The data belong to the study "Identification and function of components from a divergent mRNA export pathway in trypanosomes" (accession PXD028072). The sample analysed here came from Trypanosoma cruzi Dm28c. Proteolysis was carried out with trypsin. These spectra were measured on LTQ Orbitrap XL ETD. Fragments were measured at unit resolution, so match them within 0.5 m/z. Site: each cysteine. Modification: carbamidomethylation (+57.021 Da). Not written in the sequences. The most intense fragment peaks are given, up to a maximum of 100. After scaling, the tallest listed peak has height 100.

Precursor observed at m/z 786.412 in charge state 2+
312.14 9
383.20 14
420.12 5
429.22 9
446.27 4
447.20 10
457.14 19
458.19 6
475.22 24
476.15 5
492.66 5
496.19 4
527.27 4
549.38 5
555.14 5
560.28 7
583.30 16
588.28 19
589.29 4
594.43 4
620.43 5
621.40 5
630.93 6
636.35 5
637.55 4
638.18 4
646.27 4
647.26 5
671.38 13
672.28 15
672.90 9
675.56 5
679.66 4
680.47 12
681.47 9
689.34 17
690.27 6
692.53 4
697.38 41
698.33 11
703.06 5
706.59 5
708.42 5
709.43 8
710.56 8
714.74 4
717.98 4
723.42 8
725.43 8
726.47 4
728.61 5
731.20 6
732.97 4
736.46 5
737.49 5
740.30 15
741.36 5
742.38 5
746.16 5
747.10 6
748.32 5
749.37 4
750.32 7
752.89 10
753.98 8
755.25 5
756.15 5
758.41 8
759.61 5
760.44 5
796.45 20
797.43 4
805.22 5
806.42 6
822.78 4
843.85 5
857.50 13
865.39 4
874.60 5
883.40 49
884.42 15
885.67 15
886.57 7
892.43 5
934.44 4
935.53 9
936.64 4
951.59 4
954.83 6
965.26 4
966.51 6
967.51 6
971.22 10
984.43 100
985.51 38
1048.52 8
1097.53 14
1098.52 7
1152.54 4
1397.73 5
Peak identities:
mz,ion
383.20,y3+
496.19,y4+
583.30,y5+
697.38,y6+
796.45,y7+
883.40,y8+
984.43,y9+
1097.53,y10+
475.22,b4+
588.28,b5+
689.34,b6+
1397.73,b13+
865.39,y8-H2O+
966.51,y9-H2O+
457.14,b4-H2O+
671.38,b6-H2O+
672.28,b6-NH3+
758.41,b7-H2O+
857.50,b8-H2O+
447.20,a4+
560.28,a5+
1048.52,a10+
312.14,y2+ or b3+
476.15,b4+ iso1
589.29,b5+ iso1
690.27,b6+ iso1
698.33,y6+ iso1
759.61,b7-H2O+ iso1
797.43,y7+ iso1
884.42,y8+ iso1
985.51,y9+ iso1
1098.52,y10+ iso1
Candidate: [Gln->pyro-Glu]-QVTYITSVNSIAHR
Assignment confidence: 99%
PTMs: cyclisation to pyroglutamate on the N-terminus | Formula: C69H110N20O22 | Intensity explained: 57% | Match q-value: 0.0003 | Protein's organism: Trypanosoma cruzi | Measured neutral mass: 1570.809 Da